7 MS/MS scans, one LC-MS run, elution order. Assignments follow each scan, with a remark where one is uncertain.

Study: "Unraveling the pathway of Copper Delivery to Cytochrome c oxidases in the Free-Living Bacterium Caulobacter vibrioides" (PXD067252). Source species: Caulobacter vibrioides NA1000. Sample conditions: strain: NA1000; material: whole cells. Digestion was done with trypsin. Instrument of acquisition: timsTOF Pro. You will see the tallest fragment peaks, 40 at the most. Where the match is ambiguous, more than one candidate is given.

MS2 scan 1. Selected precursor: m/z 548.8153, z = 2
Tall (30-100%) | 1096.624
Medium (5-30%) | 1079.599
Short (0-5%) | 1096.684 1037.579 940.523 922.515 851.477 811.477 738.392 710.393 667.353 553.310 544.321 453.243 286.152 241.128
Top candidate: REPAVNAIAR, probability 90%
Peaks accounted for: 544.321 is y5; 811.477 is y8; 940.523 is y9; 286.152 is b2; 553.310 is b5; 667.353 is b6; 738.392 is b7; 851.477 is b8; 922.515 is b9; 453.243 is b9-NH3^2+; 710.393 is a7; 1096.624 is precursor

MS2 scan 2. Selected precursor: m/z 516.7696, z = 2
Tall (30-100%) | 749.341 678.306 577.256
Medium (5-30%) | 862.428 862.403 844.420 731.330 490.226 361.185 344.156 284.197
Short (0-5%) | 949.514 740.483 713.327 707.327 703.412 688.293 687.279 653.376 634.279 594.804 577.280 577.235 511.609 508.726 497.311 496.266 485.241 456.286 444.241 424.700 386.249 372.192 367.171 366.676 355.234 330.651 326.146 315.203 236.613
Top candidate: GLIATSEGER, probability 99%
Peaks accounted for: 361.185 is y3; 490.226 is y4; 577.256 is y5; 678.306 is y6; 749.341 is y7; 862.428 is y8; 284.197 is b3; 355.234 is b4; 456.286 is b5; 344.156 is y3-NH3; 330.651 is y6-H2O^2+; 731.330 is y7-H2O; 844.420 is y8-H2O

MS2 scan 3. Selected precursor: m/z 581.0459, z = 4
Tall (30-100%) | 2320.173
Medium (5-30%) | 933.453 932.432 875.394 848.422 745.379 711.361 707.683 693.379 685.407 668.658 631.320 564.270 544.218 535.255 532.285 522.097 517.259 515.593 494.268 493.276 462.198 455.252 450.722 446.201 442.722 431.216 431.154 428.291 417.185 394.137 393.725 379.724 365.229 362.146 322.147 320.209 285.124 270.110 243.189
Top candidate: SLKVHGYDAAPIHGDLDQTQR, probability 90%
Peaks accounted for: 532.285 is y4; 932.432 is y8; 535.255 is y9^2+; 711.361 is y13^2+; 707.683 is y19^3+; 745.379 is y20^3+; 428.291 is b4; 631.320 is y11-H2O^2+; 365.229 is int KVH

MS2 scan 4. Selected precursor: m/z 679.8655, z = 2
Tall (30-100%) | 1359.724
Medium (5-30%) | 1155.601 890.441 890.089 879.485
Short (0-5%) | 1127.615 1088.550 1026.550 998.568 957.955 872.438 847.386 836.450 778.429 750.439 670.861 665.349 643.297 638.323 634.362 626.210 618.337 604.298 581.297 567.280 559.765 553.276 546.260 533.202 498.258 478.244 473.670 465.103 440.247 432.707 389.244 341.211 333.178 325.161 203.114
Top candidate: WGPRPAITFEGK, probability 90%
Peaks accounted for: 333.178 is y3; 581.297 is y5; 665.349 is b6; 778.429 is b7; 879.485 is b8; 440.247 is b8^2+; 1026.550 is b9; 1155.601 is b10; 750.439 is a7; 670.861 is precursor-H2O^2+

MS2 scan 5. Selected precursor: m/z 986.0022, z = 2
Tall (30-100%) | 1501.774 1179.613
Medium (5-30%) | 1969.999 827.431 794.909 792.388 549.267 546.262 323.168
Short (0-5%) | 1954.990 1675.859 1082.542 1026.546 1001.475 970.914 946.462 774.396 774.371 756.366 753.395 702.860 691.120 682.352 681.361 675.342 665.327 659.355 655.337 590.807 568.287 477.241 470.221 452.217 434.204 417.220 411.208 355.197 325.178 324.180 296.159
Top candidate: [Gln->pyro-Glu]-QLASSPPQPGPTPALEQGGR, probability 99%
Peaks accounted for: 417.220 is y4; 546.262 is y5; 659.355 is y6; 827.431 is y8; 1082.542 is y11; 1179.613 is y12; 702.860 is y14^2+; 1501.774 is y15; 794.909 is y16^2+; 1675.859 is y17; 296.159 is b3; 470.221 is b5; 792.388 is b8; 946.462 is b10; 452.217 is b5-H2O; 549.267 is b6-H2O; 774.371 is b8-H2O

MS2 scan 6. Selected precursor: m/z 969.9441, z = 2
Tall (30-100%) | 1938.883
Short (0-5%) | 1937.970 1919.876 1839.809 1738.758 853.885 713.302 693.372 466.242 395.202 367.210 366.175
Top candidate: VTGHAGGLEEFQC[Carbamidomethyl]WYGK, probability 90%
Peaks accounted for: 713.302 is y5; 1738.758 is y15; 1839.809 is y16; 395.202 is b4; 466.242 is b5; 693.372 is b8; 367.210 is a4; 1938.883 is precursor

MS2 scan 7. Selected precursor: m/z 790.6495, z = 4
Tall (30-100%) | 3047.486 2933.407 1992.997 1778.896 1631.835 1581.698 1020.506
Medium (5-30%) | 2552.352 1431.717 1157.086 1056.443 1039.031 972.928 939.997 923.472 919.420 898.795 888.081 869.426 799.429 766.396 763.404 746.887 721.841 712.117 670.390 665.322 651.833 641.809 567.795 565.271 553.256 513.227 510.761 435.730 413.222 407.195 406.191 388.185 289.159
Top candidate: LLDEGHVGGAAFDVFTVEPAKENPLFGSDK, probability 65%; else LLDEGHVGGAAFDVFVTEPAKENPLFGSDK, probability 20%
Peaks accounted for (best match): 406.191 is y4; 553.256 is y5; 763.404 is y7; 567.795 is y10^2+; 651.833 is y12^2+; 1431.717 is y13; 1631.835 is y15; 1778.896 is y16; 1992.997 is y18; 2933.407 is y28; 665.322 is b6; 1020.506 is b11; 510.761 is b11^2+; 641.809 is b13^2+; 388.185 is y4-H2O